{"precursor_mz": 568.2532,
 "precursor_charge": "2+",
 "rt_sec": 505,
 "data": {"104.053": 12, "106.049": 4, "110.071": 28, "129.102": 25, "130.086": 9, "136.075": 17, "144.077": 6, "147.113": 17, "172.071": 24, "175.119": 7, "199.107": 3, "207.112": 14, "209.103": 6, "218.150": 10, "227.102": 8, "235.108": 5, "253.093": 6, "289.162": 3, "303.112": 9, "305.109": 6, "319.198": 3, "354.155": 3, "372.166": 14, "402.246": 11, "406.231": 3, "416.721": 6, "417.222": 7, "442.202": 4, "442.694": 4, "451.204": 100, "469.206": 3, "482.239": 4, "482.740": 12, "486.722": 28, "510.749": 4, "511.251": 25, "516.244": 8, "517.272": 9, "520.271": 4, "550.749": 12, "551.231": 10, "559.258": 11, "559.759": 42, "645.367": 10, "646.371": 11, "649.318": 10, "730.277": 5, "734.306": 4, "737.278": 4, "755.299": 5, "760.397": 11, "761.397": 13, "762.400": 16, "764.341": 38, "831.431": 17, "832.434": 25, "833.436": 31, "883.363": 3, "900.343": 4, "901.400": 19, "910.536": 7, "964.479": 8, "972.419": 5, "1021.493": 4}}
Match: YAHDENSTAK (confidence 0.99)
PTMs: none
Theoretical neutral mass: 1134.4942 Da
Mass error: -2.0 ppm
Matched intensity: 47%
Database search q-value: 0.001
Fragment annotation: y_8^2+ at 451.204; y_7 at 764.341; y_9^2+ at 486.722; imm(H) at 110.071; y_1-H2O at 129.102; y_8 at 901.400; imm(Y) at 136.075; y_1 at 147.113; b_3 at 372.166; a_2 at 207.112; y_2 at 218.150; y_6 at 649.318; y_1-NH3 at 130.086; HD internal at 253.093; AH internal at 209.103; b_2 at 235.108; b_6 at 730.277; y_8-H2O^2+ at 442.202; b_8-H2O at 900.343; y_5 at 520.271; y_8-NH3^2+ at 442.694; y_3 at 319.198; y_4 at 406.231; b_3-H2O at 354.155

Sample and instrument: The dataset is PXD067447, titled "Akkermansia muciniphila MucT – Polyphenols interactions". Source organism: Akkermansia muciniphila ATCC BAA-835. The proteins had been digested by trypsin. Instrument = Orbitrap Exploris 480; fragmentation = HCD.